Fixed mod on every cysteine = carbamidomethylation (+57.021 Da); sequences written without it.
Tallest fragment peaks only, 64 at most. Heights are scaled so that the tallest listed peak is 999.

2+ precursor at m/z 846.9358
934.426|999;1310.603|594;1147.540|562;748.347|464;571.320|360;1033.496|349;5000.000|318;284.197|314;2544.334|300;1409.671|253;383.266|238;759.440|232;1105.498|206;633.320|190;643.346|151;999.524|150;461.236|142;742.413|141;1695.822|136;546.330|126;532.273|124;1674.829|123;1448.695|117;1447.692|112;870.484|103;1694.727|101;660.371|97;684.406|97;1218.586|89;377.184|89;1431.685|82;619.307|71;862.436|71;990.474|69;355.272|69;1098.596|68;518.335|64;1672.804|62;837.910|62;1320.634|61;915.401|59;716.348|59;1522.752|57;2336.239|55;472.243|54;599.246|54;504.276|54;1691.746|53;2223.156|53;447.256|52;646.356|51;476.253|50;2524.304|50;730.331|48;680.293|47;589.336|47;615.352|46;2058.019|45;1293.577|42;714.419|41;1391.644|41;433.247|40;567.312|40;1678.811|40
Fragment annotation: 461.236 (y4); 532.273 (y5); 633.320 (y6); 748.347 (y7); 934.426 (y8); 1033.496 (y9); 1147.540 (y10); 1310.603 (y11); 1409.671 (y12); 1522.752 (y13); 284.197 (b3); 383.266 (b4); 546.330 (b5); 660.371 (b6); 759.440 (b7); 730.331 (y7-H2O); 1293.577 (y11-NH3); 643.346 (b6-NH3); 742.413 (b7-NH3); 355.272 (a4); 518.335 (a5); 377.184 (VYN internal); 476.253 (VYNV internal)
Candidate peptides: {"GLIVYNVWDTAGQEK": "99%"}
Monoisotopic mass: 1691.8519 Da
Explained intensity: 59%
Backbone bonds with an ion: 10 of 14
Residues the ladder does not order: G1-L2, G12-K15
Apparently also in the isolation window: LEQTLDELEDSLER, charge 2, m/z 845.42; its peaks: 472.243 (b4); 504.276 (y4); 619.307 (y5); 990.474 (y8); 1105.498 (y9); 1218.586 (y10); 1447.692 (y12)

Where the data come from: The sample was taken from Adineta vaga. Sample details: material: whole animal soluble protein extract. The protease used was trypsin. Source instrument: timsTOF Pro.